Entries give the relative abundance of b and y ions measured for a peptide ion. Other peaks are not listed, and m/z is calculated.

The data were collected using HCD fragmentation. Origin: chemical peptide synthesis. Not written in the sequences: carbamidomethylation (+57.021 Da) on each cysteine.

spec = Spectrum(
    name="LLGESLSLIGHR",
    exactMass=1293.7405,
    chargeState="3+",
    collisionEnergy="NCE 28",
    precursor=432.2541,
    peakList={175.119: (95, "y1"), 227.175: (292, "b2"), 241.645: (61, "y4++"), 312.178: (38, "y2"), 341.703: (73, "y6++"), 369.199: (536, "y3"), 398.245: (68, "y7++"), 441.761: (234, "y8++"), 482.283: (463, "y4"), 500.271: (53, "b5"), 506.283: (88, "y9++"), 534.793: (1000, "y10++"), 591.336: (399, "y11++"), 595.367: (293, "y5"), 682.399: (727, "y6"), 795.484: (198, "y7"), 882.516: (216, "y8")}
)

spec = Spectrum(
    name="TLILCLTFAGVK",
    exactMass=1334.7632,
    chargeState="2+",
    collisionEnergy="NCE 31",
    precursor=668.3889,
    peakList={147.113: (81, "y1"), 215.139: (1000, "b2"), 246.181: (18, "y2"), 303.203: (76, "y3"), 328.223: (461, "b3"), 374.240: (122, "y4"), 441.307: (63, "b4"), 448.239: (42, "y8++"), 504.781: (12, "y9++"), 521.308: (116, "y5"), 561.323: (12, "y10++"), 601.338: (21, "b5"), 622.356: (261, "y6"), 735.440: (402, "y7"), 895.471: (798, "y8"), 1008.555: (564, "y9"), 1121.639: (295, "y10")}
)

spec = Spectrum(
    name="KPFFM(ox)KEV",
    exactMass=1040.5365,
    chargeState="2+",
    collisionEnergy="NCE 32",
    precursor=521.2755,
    peakList={118.086: (232, "y1"), 226.155: (617, "b2"), 247.129: (104, "y2"), 373.223: (302, "b3"), 375.224: (507, "y3"), 398.215: (105, "b6++"), 457.228: (772, "y7++"), 462.736: (778, "b7++"), 520.292: (297, "b4"), 522.259: (253, "y4"), 667.327: (798, "b5"), 669.328: (394, "y5"), 795.422: (481, "b6"), 816.396: (324, "y6"), 913.449: (1000, "y7"), 924.465: (120, "b7")}
)

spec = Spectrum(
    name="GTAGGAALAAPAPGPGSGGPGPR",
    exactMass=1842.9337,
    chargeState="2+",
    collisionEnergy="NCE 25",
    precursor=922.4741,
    peakList={175.119: (4, "y1"), 272.172: (4, "y2"), 344.156: (9, "b5"), 415.194: (41, "b6"), 426.246: (13, "y4"), 483.267: (17, "y5"), 486.231: (93, "b7"), 540.289: (16, "y6"), 552.283: (24, "y13++"), 587.802: (17, "y14++"), 599.315: (141, "b8"), 627.321: (7, "y7"), 670.352: (216, "b9"), 679.862: (8, "y16++"), 715.381: (18, "y17++"), 741.389: (321, "b10"), 750.900: (4, "y18++"), 779.410: (4, "y19++"), 781.395: (21, "y9"), 807.921: (7, "y20++"), 838.417: (23, "y10"), 838.442: (23, "b11"), 843.440: (8, "y21++"), 909.479: (77, "b12"), 935.469: (296, "y11"), 1006.506: (35, "y12"), 1063.553: (4, "b14"), 1103.559: (1000, "y13"), 1174.596: (293, "y14"), 1245.633: (215, "y15"), 1358.718: (70, "y16"), 1361.681: (5, "b18"), 1429.755: (32, "y17")}
)